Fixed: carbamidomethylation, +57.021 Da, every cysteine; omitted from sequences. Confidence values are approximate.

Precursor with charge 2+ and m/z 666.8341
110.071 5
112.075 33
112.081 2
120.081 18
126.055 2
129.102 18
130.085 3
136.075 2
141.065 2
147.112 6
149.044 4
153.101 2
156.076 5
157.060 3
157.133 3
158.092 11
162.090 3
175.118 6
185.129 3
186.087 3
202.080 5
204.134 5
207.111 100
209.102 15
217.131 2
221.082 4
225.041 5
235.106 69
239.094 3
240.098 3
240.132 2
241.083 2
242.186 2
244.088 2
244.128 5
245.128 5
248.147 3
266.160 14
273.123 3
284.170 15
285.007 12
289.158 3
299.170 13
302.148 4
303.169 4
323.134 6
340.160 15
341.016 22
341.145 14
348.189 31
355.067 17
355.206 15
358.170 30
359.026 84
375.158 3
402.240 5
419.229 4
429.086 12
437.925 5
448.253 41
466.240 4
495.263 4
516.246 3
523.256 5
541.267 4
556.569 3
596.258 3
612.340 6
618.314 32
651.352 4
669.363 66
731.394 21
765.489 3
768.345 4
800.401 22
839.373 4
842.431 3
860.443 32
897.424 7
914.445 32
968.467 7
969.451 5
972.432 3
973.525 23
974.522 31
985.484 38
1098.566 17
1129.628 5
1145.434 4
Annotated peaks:
- 207.11: a2
- 235.11: b2
- 669.36: y7
- 985.48: y10
- 914.45: y9
- 348.19: b3
- 800.40: y8
- 129.10: y1-H2O
- 120.08: imm F
- 1098.57: y11
- 209.10: internal AH
- 284.17: y2
- 355.21: y3
- 266.16: y2-H2O
- 299.17: internal LAN
- 158.09: internal AN-CO
- 897.42: y9-NH3
- 612.34: y6
- 147.11: y1
- 110.07: imm H
- 419.23: b4
- 651.35: y7-H2O
- 541.27: y11-NH3++
- 516.25: b5-NH3
- 157.13: internal LA-CO
- 185.13: internal LA
- 130.09: y1-NH3
- 186.09: internal AN
What it could be:
- SFLANMGGTVAHK (confidence 0.99)
Chemical formula: C58H93N17O17S | Precursor mass error: -9.0 ppm | Intensity explained: 48% | Species: Homo sapiens | Neutral mass: 1331.654 Da | Order taken from the database: S1-F2, G8-V10

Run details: Species sampled: Homo sapiens. Fragmented using HCD.